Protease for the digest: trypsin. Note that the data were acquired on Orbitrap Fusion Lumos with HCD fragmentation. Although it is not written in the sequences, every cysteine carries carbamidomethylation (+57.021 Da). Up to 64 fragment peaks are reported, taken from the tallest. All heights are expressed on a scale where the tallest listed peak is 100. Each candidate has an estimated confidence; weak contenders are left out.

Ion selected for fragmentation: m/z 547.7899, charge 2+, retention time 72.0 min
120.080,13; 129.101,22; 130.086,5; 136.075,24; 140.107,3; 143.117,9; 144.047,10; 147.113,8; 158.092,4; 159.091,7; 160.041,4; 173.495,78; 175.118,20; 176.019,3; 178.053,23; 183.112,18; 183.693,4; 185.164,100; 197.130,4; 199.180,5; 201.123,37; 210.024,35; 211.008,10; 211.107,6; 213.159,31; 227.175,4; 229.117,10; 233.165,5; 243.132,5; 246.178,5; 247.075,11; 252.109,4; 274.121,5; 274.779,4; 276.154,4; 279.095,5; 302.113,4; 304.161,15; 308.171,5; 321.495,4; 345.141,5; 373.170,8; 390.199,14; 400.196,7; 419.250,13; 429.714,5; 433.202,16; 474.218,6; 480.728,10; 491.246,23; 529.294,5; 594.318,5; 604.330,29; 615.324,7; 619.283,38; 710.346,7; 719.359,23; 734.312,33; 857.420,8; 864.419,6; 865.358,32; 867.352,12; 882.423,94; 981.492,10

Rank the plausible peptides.
LVYDITNEK
Match probability: 99%

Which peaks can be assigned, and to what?
y1-18 (129.101); y1-17 (130.086); immonium Y (136.075); y1 (147.113); a2 (185.164); int(DI-28) (201.123); b2 (213.159); int(DI) (229.117); y2 (276.154); int(YD) (279.095); int(TNE) (345.141); y3-17 (373.170); y3 (390.199); y7-17^2 (433.202); y4-17 (474.218); b4 (491.246); b5 (604.330); y6 (719.359); y7-18 (864.419); y7 (882.423); y8 (981.492)

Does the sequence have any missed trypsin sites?
No.

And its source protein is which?
Ras-related protein Rab-8A (Rab8a, P55258), residues 86 to 94; it is shared, with other genes numbering 1.